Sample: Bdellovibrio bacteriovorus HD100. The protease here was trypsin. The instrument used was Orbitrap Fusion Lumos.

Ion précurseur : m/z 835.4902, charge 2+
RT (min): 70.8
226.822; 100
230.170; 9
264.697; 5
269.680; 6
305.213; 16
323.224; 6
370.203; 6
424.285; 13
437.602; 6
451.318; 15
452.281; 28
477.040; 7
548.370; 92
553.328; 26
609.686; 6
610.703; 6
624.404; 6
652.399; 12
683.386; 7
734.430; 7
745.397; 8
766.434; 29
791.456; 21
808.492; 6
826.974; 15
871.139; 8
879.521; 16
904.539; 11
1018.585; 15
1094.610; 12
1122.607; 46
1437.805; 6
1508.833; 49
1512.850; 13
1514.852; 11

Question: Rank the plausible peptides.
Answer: [TMTpro]-FTVNLGGEPK[TMTpro] (prob. 0.99)

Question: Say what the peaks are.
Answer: 305.213 cleaved tag, 424.285 a(1), 451.318 y(1), 452.281 b(1), 548.370 y(2), 553.328 b(2), 624.404 a(3), 652.399 b(3), 734.430 y(4), 766.434 b(4), 791.456 y(5), 826.974 precursor-NH3²⁺, 879.521 b(5), 904.539 y(6), 1018.585 y(7), 1094.610 a(8), 1122.607 b(8)

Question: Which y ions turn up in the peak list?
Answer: y1, y2, y4, y5, y6 and y7.